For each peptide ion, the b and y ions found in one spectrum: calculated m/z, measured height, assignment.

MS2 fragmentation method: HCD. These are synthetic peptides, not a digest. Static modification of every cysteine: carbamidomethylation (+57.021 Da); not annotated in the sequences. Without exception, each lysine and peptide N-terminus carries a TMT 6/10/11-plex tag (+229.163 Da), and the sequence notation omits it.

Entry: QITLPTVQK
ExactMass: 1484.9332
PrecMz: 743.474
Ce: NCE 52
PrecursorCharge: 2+
x: [358.2288,376.2757,471.3128,504.3343,572.3605,603.4027,685.4446,704.4504,801.5032]
ab: [100,15,29,8,19,3,3,1,2]
assignment: ["b1+","y1+","b2+","y2+","b3+","y3+","b4+","y4+","y5+"]

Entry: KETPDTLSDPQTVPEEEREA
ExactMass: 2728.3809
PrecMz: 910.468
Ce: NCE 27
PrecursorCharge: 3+
x: [358.7390,375.1987,409.2628,430.1932,504.2412,515.3027,565.8265,622.3685,633.2839,642.8069,665.8846,723.3980,771.9244,817.5184,835.9537,859.3792,886.4775,936.0118,958.4476,1029.5980,1059.4952,1113.5807,1187.5538,1243.7299,1284.6067,1445.7888,1486.6656]
ab: [3,1,3,3,3,23,5,12,2,13,8,100,2,2,9,43,10,15,5,1,6,1,2,2,22,6,2]
assignment: ["b2++","y3+","b3++","y7++","y4+","b5++","b6++","b7++","y5+","y11++","b8++","b9++","b10++","b3+","b11++","y7+","b12++","b13++","y8+","b5+","y9+","b16++","y10+","b7+","y11+","b9+","y13+"]

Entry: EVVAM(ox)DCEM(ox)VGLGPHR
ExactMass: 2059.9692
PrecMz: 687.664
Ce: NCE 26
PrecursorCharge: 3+
x: [175.1190,318.6824,368.2166,409.2306,441.7343,458.2812,466.2521,506.2556,557.3496,579.3362,586.2710,628.3867,636.3576,643.7844,717.3021,735.4260,752.8207,775.4221,882.4614,890.4491,943.9360,1011.5040,1050.4797,1179.5223,1286.5616,1326.5577]
ab: [22,11,8,25,9,10,67,5,36,19,31,34,100,15,9,44,4,28,21,40,28,14,15,15,4,5]
assignment: ["y1+","y6++","y7++","y3+","y8++","b2+","y4+","y9++","b3+","y5+","y10++","b4+","y6+","y11++","y12++","y7+","y13++","b5+","y8+","b6+","b15++","y9+","b7+","b8+","y11+","b9+"]

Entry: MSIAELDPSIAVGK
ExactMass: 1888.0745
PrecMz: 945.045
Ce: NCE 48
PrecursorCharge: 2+
x: [361.2107,376.2757,433.2972,448.2427,532.3656,561.3268,603.4027,632.3639,716.4868,761.4065,803.5188,874.4905,900.5716,989.5175]
ab: [69,21,40,100,15,37,13,33,3,28,2,4,4,14]
assignment: ["b1+","y1+","y2+","b2+","y3+","b3+","y4+","b4+","y5+","b5+","y6+","b6+","y7+","b7+"]

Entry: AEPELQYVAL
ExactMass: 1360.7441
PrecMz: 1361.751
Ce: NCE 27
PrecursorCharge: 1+
x: [301.2073,430.2499,527.3027,593.3293,656.3453,769.4293,897.4879,932.5088,1060.5513,1061.5514,1159.6196,1230.6567]
ab: [5,51,2,1,23,33,64,14,66,4,100,54]
assignment: ["b1+","b2+","b3+","y5+","b4+","b5+","b6+","y8+","b7+","y9+","b8+","b9+"]

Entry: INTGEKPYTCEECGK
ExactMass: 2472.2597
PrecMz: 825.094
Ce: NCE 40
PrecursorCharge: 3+
x: [297.1676,343.2543,376.2757,433.2972,457.2972,551.3370,558.3448,593.3278,599.8635,615.3663,681.3951,686.8074,722.3704,731.9189,744.4089,811.9343,851.4130,865.4363,876.4556,929.9576,940.9769,958.4683,1008.9922,1011.4437,1020.9922,1049.5029,1066.0137,1101.6669,1112.4913,1275.5547,1361.7830,1372.6074]
ab: [2,78,54,60,55,53,27,82,9,26,21,2,56,7,78,6,33,20,13,4,12,12,9,45,6,6,17,19,51,16,3,100]
assignment: ["y3++","b1+","y1+","y2+","b2+","b6++","b3+","y3+","b7++","b4+","b8++","y9++","y4+","b9++","b5+","b10++","y5+","y10++","b11++","y11++","b12++","y12++","y13++","y6+","b13++","b14++","y14++","b6+","y7+","y8+","b8+","y9+"]

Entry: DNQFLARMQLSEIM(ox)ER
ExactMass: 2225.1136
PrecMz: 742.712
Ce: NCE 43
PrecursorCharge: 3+
x: [175.1190,304.1616,345.1971,459.2401,537.7983,587.2986,667.3478,723.8899,734.3671,767.4059,831.9272,847.4511,888.4692,918.4882]
ab: [100,17,46,16,16,66,30,11,50,20,41,24,8,10]
assignment: ["y1+","y2+","b1+","b2+","b7++","b3+","b9++","b10++","b4+","b11++","b12++","b5+","b13++","b6+"]

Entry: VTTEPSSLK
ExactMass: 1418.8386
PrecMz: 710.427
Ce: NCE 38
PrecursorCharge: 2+
x: [329.2386,376.2757,380.7419,430.2863,489.3598,531.3340,576.3918,660.3766,663.4238,757.4293,760.4766,844.4614,889.5192,931.4934,990.5669,1044.5775,1091.6146]
ab: [57,46,2,25,13,20,15,64,8,4,100,5,12,9,13,6,31]
assignment: ["b1+","y1+","y5++","b2+","y2+","b3+","y3+","b4+","y4+","b5+","y5+","b6+","y6+","b7+","y7+","b8+","y8+"]

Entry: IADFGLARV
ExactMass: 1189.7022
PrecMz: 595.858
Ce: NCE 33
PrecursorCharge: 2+
x: [118.0863,258.1686,274.1874,343.2543,345.2245,414.2914,515.3300,529.3184,537.3189,662.3984,676.3867,733.4082,777.4254,846.4922,848.4625,917.5294]
ab: [2,1,2,19,1,7,4,100,31,89,5,24,5,21,23,10]
assignment: ["y1+","y5++","y2+","b1+","y3+","b2+","y5+","b3+","b8++","y6+","b4+","b5+","y7+","b6+","y8+","b7+"]